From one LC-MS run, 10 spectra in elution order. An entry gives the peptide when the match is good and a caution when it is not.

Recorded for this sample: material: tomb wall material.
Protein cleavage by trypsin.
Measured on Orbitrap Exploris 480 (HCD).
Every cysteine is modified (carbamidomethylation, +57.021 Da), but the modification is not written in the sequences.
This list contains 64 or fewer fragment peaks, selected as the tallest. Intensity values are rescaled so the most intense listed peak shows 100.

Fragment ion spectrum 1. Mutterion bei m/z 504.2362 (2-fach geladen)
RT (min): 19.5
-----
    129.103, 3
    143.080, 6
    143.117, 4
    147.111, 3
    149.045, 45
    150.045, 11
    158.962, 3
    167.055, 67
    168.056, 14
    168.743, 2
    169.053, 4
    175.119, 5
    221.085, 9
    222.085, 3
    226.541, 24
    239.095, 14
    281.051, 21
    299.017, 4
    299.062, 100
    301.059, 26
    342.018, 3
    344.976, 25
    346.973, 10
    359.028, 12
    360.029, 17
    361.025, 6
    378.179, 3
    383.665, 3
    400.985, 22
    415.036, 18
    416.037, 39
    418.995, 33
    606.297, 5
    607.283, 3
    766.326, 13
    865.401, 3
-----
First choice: AAVCDICAK [medium]
Precursor neutral mass: 1006.458 Da
Fragment ions: 129.103 (y_1-H2O); 143.080 (b_2); 147.111 (y_1); 378.179 (y_3); 383.665 (y_6++); 606.297 (y_5); 766.326 (y_6); 865.401 (y_7)

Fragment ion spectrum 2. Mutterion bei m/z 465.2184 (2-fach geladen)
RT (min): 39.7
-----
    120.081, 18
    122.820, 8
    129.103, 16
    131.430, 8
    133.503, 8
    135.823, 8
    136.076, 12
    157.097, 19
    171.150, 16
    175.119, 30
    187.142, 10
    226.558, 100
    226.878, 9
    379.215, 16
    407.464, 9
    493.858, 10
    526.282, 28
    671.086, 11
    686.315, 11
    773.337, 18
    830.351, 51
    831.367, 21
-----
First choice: VGSCFGFR [high]
Formula: C41H60N12O11S
Monoisotopic mass: 928.4225 Da
Precursor neutral mass: 928.422 Da
Order not shown by the fragments: G6-F7
Fragment ions: 120.081 (Imm-F); 129.103 (a_2); 157.097 (b_2); 175.119 (y_1); 379.215 (y_3); 526.282 (y_4); 686.315 (y_5); 773.337 (y_6); 830.351 (y_7)

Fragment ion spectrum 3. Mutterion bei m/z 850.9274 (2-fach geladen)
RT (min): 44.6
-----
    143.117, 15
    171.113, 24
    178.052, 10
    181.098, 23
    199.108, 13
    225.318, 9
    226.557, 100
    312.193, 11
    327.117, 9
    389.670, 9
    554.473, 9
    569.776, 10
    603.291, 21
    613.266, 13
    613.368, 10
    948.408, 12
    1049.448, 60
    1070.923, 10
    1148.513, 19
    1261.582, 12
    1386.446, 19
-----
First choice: AVAPTLVTCANPACGAK [fairly high]
Formula: C71H121N21O23S2
Monoisotopic mass: 1699.8386 Da
Precursor neutral mass: 1699.840 Da
Order not shown by the fragments: A1-V2, A3-T5, C9-N11, P12-K17
Fragment ions: 143.117 (a_2); 171.113 (b_2); 312.193 (internal-PTL); 603.291 (y_6); 948.408 (y_9); 1049.448 (y_10); 1148.513 (y_11); 1261.582 (y_12)

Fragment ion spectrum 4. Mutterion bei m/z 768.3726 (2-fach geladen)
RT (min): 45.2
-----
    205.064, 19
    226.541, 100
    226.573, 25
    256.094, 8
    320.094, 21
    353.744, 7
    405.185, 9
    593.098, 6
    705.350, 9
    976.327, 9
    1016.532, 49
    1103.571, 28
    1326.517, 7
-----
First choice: M(+15.99)GDISPLTGSSGEIR [fairly high]
Formula: C62H106N18O25S
Monoisotopic mass: 1534.7297 Da
Precursor neutral mass: 1534.731 Da
Order not shown by the fragments: M1-G2, P6-T8, G9-R15
Fragment ions: 205.064 (b_2); 256.094 (b_3-CH4SO); 320.094 (b_3); 705.350 (y_7); 1016.532 (y_10); 1103.571 (y_11)

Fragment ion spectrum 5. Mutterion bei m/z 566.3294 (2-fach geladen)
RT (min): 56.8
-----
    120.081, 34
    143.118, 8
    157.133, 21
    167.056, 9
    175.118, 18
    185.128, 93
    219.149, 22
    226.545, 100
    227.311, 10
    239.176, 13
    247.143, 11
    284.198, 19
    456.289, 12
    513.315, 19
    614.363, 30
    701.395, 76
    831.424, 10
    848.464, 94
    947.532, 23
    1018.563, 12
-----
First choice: LAVFSTGPAIR [high]
Formula: C52H86N14O14
Monoisotopic mass: 1130.6448 Da
Precursor neutral mass: 1130.644 Da
Order not shown by the fragments: P8-I10
Fragment ions: 120.081 (Imm-F); 157.133 (a_2); 175.118 (y_1); 185.128 (b_2); 219.149 (internal-VF-CO); 247.143 (internal-VF); 284.198 (b_3); 456.289 (y_4); 513.315 (y_5); 614.363 (y_6); 701.395 (y_7); 848.464 (y_8); 947.532 (y_9); 1018.563 (y_10)

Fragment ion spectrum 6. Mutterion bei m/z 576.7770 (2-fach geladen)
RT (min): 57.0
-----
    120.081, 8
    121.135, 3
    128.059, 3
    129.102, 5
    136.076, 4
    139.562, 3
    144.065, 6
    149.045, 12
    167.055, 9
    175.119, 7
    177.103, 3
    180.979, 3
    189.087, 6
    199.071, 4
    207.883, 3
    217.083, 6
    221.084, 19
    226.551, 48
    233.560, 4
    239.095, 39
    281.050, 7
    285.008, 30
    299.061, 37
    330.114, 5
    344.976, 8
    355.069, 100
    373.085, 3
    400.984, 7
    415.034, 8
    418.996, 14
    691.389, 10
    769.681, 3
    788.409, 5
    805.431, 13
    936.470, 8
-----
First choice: none found
Precursor neutral mass: 1151.539 Da

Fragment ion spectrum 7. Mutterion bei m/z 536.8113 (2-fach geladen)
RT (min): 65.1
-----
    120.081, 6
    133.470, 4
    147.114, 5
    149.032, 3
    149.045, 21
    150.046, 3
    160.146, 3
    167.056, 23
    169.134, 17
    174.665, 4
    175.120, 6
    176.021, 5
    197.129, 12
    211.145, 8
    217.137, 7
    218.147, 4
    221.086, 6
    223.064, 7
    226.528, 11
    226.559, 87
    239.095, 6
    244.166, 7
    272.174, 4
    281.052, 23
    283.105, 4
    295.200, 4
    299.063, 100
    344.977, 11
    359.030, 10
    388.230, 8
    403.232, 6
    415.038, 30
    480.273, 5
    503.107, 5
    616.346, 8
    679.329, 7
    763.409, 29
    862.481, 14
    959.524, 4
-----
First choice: IPVFLDGGVR [fairly high]
Formula: C50H81N13O13
Monoisotopic mass: 1071.6077 Da
Precursor neutral mass: 1071.608 Da
Order not shown by the fragments: L5-D6, G7-V9
Fragment ions: 120.081 (Imm-F); 175.120 (y_1); 211.145 (b_2); 388.230 (y_4); 480.273 (y_9++); 616.346 (y_6); 763.409 (y_7); 862.481 (y_8); 959.524 (y_9)

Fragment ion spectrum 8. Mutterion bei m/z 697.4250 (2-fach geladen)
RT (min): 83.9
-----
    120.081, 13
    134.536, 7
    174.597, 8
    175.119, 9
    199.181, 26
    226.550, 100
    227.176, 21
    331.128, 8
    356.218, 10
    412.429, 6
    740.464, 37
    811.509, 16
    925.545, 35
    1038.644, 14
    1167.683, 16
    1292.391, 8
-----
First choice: LLELNAPEIIIR [high]
Formula: C64H112N16O18
Monoisotopic mass: 1392.8341 Da
Precursor neutral mass: 1392.835 Da
Order not shown by the fragments: P7-I11
Fragment ions: 175.119 (y_1); 199.181 (a_2); 227.176 (b_2); 356.218 (b_3); 740.464 (y_6); 811.509 (y_7); 925.545 (y_8); 1038.644 (y_9); 1167.683 (y_10)

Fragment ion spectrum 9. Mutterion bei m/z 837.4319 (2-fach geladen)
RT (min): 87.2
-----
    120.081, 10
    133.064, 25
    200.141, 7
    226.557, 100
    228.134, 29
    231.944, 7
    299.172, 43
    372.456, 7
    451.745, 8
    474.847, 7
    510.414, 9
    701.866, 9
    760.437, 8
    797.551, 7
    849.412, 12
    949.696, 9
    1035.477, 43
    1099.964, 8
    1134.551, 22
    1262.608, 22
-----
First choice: LNAIQVGETAEEMLR [fairly high]
Formula: C70H120N20O25S
Monoisotopic mass: 1672.8454 Da
Precursor neutral mass: 1672.849 Da
Order not shown by the fragments: L1-N2, G7-E8, T9-R15
Fragment ions: 200.141 (a_2); 228.134 (b_2); 299.172 (b_3); 849.412 (y_7); 1035.477 (y_9); 1134.551 (y_10); 1262.608 (y_11)

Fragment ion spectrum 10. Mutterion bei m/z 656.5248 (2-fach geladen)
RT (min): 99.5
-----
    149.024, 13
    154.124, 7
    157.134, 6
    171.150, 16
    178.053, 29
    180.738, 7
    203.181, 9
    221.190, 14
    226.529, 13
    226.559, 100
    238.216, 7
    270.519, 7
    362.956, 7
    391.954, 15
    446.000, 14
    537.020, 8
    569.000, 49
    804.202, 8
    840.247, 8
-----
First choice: unidentified
Precursor neutral mass: 1311.035 Da